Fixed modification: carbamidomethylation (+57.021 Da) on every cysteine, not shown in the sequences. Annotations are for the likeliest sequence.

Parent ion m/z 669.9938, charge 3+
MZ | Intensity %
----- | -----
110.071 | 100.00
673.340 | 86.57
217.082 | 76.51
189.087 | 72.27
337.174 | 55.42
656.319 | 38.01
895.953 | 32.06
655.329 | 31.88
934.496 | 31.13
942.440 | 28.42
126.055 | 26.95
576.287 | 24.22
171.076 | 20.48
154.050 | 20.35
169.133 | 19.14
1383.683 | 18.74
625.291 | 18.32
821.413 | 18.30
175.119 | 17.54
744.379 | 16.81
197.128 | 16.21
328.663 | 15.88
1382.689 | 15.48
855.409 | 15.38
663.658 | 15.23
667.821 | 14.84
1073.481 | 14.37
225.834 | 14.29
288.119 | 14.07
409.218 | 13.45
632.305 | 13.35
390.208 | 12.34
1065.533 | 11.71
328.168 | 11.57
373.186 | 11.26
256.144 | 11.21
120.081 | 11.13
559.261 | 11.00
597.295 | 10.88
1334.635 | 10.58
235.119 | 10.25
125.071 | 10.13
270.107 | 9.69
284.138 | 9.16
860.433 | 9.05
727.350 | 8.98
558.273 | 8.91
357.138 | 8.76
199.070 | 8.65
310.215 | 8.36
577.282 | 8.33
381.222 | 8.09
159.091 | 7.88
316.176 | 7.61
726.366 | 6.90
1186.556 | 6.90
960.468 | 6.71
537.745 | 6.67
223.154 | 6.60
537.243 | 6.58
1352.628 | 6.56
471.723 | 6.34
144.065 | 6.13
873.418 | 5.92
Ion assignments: no assignments
Top hit: no reliable match
Observed mass: 2006.960 Da

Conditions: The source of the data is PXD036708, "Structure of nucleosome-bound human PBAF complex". The biological material was derived from Homo sapiens. The sample: strain: Expi293F; material: purified recombinant PBAF complex bound to acetylated nucleosome; treatment: DSS cross-linking with ADP-BeF3. Enzyme: trypsin. Tandem mass spectra were obtained on Q Exactive by means of HCD fragmentation.